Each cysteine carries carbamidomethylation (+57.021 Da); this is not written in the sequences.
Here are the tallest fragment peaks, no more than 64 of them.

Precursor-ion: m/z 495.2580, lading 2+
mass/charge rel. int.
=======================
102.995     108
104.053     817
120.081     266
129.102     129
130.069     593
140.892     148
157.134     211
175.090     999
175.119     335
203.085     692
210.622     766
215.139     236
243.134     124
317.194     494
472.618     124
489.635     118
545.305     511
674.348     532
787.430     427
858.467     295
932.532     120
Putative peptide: MALELDAAR
ID confidence: almost certain
Mods: none | Molecular formula: C41H72N12O14S | Calculated mass: 988.5012 Da | Mass error: +0.3 ppm | Share of listed intensity explained: 68% | Bond coverage: 6 of 8 | Measured neutral mass: 988.501 Da
Identified fragments:
immonium M 104.053
a2+ 175.090
y1+ 175.119
b2+ 203.085
LE-CO internal 215.139
LE internal 243.134
y3+ 317.194
y5+ 545.305
y6+ 674.348
y7+ 787.430
y8+ 858.467

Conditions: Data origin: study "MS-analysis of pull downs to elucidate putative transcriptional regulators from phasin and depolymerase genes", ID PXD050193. Sample: Cupriavidus necator H16. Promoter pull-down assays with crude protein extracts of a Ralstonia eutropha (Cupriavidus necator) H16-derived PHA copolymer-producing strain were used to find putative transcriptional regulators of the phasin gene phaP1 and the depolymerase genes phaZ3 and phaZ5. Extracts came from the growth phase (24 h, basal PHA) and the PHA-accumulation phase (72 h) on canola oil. Protease for the digest: trypsin. Instrument = Q Exactive HF. The software merged each recognised isotope cluster into one peak at charge 1.